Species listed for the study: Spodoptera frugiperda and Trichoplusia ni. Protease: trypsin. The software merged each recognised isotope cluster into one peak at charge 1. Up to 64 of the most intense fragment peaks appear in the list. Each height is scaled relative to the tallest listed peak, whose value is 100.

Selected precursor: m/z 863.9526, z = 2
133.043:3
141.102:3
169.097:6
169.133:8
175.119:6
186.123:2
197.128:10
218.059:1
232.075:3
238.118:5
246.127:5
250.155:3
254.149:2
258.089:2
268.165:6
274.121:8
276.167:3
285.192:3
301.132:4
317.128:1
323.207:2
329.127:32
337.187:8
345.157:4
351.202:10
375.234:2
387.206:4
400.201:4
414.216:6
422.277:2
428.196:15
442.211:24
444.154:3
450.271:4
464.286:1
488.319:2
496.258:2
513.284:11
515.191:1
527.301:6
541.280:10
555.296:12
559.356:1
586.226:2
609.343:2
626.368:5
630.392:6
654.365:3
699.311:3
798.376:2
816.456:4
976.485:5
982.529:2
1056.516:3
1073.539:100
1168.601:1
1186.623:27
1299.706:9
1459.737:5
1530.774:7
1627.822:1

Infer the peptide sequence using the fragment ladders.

With a charge of 2+, the precursor at m/z 863.9526 amounts to 1725.891 Da as a neutral molecule.

We read the y series from the C-terminus, starting from water plus a proton (19.018):
y1 175.119: +156.101 = R
y2 276.167: +101.048 = T
y3 375.234: +99.067 = V
y4 488.319: +113.085 = L/I
y5 559.356: +71.037 = A
y6 630.392: +71.036 = A
y ion 816.456: +186.064 = tentatively W, or A + D, or E + G, order unknown
y ion 976.485: +160.029 = C(+57.02)
y ion 1073.539: +97.054 = P
y ion 1186.623: +113.084 = L/I
y ion 1299.706: +113.083 = L/I
y ion 1459.737: +160.031 = C(+57.02)
y ion 1530.774: +71.037 = A
y ion 1627.822: +97.048 = P
Step from the last y ion to MH+: 99.08 = V

b ions read from the N-terminal end; the starting point is a proton (1.007):
b2 197.128: +196.121 = tentatively P + V, order unknown
b3 268.165: +71.037 = A
b4 428.196: +160.031 = C(+57.02)
b5 541.280: +113.084 = L/I
b6 654.365: +113.085 = L/I

These steps get as far as VPAC[Carbamidomethyl]LLPC[Carbamidomethyl][gap 186.064]AALVTR, leaving the gaps open. Mass does not tell L from I, so L stands for either.

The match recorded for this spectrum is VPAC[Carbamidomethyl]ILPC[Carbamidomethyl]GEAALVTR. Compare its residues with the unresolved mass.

186.064 Da is GE, whose residues add up to 186.064.
Total: 1725.891 Da calculated, 1725.891 Da from the precursor.

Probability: 0.99
Peak identities: 133.043 -> immonium C(cam), 141.102 -> PA-CO internal, 169.097 -> PA internal, 169.133 -> a2, 175.119 -> y1, 197.128 -> b2, 218.059 -> C[Carbamidomethyl]G internal, 232.075 -> AC[Carbamidomethyl] internal, 246.127 -> C[Carbamidomethyl]I-CO internal, 250.155 -> b3-H2O, 258.089 -> PC[Carbamidomethyl] internal, 268.165 -> b3, 274.121 -> C[Carbamidomethyl]I internal, 276.167 -> y2, 329.127 -> PAC[Carbamidomethyl] internal, 345.157 -> AC[Carbamidomethyl]I internal, 375.234 -> y3, 387.206 -> C[Carbamidomethyl]IL internal, 400.201 -> a4, 428.196 -> b4, 442.211 -> PAC[Carbamidomethyl]I internal, 444.154 -> PC[Carbamidomethyl]GE internal, 488.319 -> y4, 513.284 -> a5, 515.191 -> PC[Carbamidomethyl]GEA internal, 541.280 -> b5, 555.296 -> PAC[Carbamidomethyl]IL internal, 559.356 -> y5, 586.226 -> PC[Carbamidomethyl]GEAA internal, 626.368 -> a6, 630.392 -> y6, 654.365 -> b6, 816.456 -> y8, 976.485 -> y9, 1056.516 -> y10-NH3, 1073.539 -> y10, 1186.623 -> y11, 1299.706 -> y12, 1459.737 -> y13, 1530.774 -> y14, 1627.822 -> y15